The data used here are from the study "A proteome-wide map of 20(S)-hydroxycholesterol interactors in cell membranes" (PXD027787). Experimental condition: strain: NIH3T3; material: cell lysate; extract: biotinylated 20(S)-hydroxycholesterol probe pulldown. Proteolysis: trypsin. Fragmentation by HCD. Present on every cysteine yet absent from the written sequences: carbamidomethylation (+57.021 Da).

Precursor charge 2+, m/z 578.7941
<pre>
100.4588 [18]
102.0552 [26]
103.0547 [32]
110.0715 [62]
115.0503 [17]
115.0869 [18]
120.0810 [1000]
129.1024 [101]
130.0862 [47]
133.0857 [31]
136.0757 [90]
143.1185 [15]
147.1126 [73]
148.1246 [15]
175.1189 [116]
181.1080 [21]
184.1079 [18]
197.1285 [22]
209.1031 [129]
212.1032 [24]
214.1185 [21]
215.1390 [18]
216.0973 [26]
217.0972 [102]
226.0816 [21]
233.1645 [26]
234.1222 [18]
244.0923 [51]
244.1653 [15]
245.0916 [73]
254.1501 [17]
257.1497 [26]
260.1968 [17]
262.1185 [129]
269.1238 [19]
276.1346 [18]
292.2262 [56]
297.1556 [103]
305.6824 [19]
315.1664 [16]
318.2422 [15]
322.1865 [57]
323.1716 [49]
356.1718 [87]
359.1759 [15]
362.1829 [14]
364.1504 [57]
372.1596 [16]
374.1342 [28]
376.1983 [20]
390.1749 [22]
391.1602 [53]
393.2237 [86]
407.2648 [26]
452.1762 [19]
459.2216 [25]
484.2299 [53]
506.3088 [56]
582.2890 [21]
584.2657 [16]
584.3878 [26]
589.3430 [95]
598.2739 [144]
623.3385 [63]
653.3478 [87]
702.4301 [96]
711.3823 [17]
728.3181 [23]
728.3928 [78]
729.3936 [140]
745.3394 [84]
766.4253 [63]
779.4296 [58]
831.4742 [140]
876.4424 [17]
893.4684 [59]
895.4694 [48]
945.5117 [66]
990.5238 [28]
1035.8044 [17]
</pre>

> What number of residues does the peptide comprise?
9 residues long.

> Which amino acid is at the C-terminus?
It is arginine (R).

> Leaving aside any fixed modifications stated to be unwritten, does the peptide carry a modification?
Yes, this peptide carries oxidation on M5.

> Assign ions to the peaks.
y1 +R (175.1189), y2 +F (322.1865), y3 +A (393.2237), y4 +I (506.3088), y5 +M[Oxidation] (653.3478), y6 +L (766.4253), y7 +E (895.4694), b2 +FN (262.1185), b3 +E (391.1602), y3-NH3 (376.1983), y5-CH4SO (589.3430), y6-CH4SO (702.4301), y7-CH4SO (831.4742), y8-CH4SO (945.5117), b2-NH3 (245.0916), b3-NH3 (374.1342), a2 (234.1222), E immonium (102.0552), F immonium (120.0810)

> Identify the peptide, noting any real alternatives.
FNELM[Oxidation]IAFR
Certainty: 99%
Close rivals: none

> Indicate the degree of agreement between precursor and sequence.
The calculated m/z equals 578.7946; accordingly, the error equals -0.9 ppm.